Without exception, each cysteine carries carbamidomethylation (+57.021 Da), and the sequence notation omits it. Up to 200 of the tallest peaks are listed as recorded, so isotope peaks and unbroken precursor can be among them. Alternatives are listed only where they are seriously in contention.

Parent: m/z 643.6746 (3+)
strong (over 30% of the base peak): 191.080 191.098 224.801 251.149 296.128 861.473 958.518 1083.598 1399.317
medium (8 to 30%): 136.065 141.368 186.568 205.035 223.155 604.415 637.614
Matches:
1. HIPEFFSLPTAIDNSLK	60%
2. something else	40%
Precursor neutral mass: 1928.002 Da
Labelled peaks:
223.155 → a2
251.149 → b2
861.473 → y8
958.518 → y9

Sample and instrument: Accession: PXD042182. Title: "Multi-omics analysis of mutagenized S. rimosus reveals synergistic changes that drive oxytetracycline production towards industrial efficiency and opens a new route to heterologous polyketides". organism=Streptomyces rimosus subsp. rimosus. Protease used: trypsin. Measured on Q Exactive HF. Where isotope peaks gave a fragment's charge, it was converted to its singly charged m/z.